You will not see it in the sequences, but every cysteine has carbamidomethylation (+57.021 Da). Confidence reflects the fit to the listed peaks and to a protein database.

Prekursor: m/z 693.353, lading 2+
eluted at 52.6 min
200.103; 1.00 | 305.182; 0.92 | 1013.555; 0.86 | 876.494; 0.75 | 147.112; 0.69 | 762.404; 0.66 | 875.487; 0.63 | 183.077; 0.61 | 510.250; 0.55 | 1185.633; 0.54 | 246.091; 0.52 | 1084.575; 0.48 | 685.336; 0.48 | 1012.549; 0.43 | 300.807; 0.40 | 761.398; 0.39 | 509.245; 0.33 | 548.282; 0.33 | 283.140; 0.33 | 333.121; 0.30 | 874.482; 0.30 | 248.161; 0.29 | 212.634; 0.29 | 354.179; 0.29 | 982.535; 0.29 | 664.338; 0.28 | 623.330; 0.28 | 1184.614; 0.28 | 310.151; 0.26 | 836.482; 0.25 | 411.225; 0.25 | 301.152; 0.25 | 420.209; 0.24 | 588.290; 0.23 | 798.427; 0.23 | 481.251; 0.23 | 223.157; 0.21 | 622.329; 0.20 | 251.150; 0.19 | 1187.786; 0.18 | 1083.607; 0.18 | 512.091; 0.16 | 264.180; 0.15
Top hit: MNSAALIHHYTK
Assignment confidence: near certain
Chemical formula: C61H96N18O17S
Monoisotopic mass: 1384.6922 Da
Intensity explained: 22%
Cleavages seen: 9 of 11
Precursor neutral mass: 1384.691 Da
Order not fixed by the main ion series: M1-N2, A5-L6
Interpreted peaks:
- y1, 147.11
- y2, 248.16
- y3, 411.23
- y4, 548.28
- y5, 685.34
- y6, 798.43
- y8, 982.54
- b2, 246.09
- b3, 333.12
- b6, 588.29
Further peaks fit a co-eluting peptide: AQTAHIVLEDGTK [z=2] - b2 200.10, b3 301.15, y3 305.18, y4 420.21, b5 509.25, b6 622.33, y7 761.40, y8 874.48

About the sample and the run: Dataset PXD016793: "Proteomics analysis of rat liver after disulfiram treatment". The sample was obtained from Rattus norvegicus. The sample: strain: Sprague-Dawley; material: liver; treatment: none (standard diet alone); dose: 0 mg/kg body weight; medium: standard diet; time: 12 weeks. Digest: trypsin. Instrument: Q Exactive, HCD.